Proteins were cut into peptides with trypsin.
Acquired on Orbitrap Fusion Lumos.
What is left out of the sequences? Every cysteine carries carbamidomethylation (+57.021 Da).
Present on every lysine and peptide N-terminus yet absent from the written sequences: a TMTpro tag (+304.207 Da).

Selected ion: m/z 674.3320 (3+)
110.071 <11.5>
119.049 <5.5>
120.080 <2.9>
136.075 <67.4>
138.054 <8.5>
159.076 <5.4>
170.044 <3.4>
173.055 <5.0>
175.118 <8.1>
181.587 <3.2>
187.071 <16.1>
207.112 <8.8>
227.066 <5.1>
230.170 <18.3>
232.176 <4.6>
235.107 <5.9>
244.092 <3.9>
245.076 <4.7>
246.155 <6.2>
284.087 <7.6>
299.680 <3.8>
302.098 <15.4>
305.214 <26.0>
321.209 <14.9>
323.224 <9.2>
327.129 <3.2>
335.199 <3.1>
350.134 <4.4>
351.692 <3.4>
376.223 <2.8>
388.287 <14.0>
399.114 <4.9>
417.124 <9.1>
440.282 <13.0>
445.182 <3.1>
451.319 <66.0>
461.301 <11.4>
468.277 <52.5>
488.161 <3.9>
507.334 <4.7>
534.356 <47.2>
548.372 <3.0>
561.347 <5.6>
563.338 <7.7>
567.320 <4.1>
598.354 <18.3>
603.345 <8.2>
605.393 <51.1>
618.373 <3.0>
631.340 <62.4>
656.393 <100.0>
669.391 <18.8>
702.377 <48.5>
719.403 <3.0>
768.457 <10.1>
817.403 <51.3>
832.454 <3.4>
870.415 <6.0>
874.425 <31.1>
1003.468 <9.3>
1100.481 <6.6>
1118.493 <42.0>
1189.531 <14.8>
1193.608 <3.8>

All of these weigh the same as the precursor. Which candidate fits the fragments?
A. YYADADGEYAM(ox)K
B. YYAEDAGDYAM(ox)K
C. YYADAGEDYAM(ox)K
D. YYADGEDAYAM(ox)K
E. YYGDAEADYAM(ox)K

Answer: D

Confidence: confident, 99%
Peaks accounted for: 136.075 (imm(Y)), 159.076 (internal AD-CO), 173.055 (internal DG), 187.071 (internal AD), 207.112 (internal YA-CO), 227.066 (internal ED-H2O), 235.107 (internal YA), 244.092 (internal ADG), 245.076 (internal ED), 284.087 (internal DGE-H2O), 299.680 (y2²⁺), 302.098 (internal DGE), 305.214 (tag ion), 335.199 (y3²⁺), 350.134 (internal YAD), 417.124 (internal DGED), 440.282 (a1), 451.319 (y1), 468.277 (b1), 534.356 (y2-CH4SO), 598.354 (y2), 603.345 (a2), 605.393 (y3-CH4SO), 631.340 (b2), 669.391 (y3), 702.377 (b3), 768.457 (y4-CH4SO), 817.403 (b4), 832.454 (y4), 874.425 (b5), 1003.468 (b6), 1100.481 (b7-H2O), 1118.493 (b7), 1189.531 (b8)